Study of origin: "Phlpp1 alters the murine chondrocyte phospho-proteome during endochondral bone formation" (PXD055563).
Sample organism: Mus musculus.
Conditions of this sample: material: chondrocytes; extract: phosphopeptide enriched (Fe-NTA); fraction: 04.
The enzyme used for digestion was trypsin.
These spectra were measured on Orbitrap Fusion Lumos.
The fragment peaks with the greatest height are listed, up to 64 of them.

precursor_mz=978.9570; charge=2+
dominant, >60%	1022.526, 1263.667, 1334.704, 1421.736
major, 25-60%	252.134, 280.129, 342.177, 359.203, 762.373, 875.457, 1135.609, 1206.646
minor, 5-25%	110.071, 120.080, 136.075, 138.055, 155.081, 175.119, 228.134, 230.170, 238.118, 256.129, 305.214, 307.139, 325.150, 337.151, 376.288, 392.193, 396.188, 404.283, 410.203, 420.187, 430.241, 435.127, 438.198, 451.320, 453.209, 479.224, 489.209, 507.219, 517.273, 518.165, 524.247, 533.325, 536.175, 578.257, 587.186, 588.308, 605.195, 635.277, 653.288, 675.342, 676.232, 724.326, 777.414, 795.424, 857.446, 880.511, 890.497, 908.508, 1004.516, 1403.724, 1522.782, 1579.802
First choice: [+42.0106]-GT[+79.9663]PGTSAGALFLSSASAPSR [99%]
Modifications: acetylation on the N-terminus and phosphorylation on T2 | Explained intensity: 74% | Cleavages seen: 16 of 19 | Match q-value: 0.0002 | Organism: Mus musculus | Neutral mass: 1955.899 Da | Order taken from the database: G1-P3, P18-S19
Fragment assignments:
- y13, 1263.67
- y10, 1022.53
- y15, 1421.74
- y14, 1334.70
- y11, 1135.61
- y3, 359.20
- y8, 762.37
- b3-H3PO4, 280.13
- y9, 875.46
- y3-NH3, 342.18
- y12, 1206.65
- y7, 675.34
- b5-H3PO4, 438.20
- y4, 430.24
- y1, 175.12
- y5, 517.27
- y17, 1579.80
- b4-H3PO4, 337.15
- internal PGT-H2O, 238.12
- internal PGT, 256.13
- b9-H3PO4, 724.33
- b5, 536.18
- y16, 1522.78
- y6, 588.31
- b8-H3PO4, 653.29
- internal PG, 155.08
- b6-H2O, 605.20
- y15-H2O, 1403.72
- b4, 435.13
- b5-H2O, 518.17
- imm F, 120.08
- y10-H2O, 1004.52
- y9-H2O, 857.45
- b7-H2O, 676.23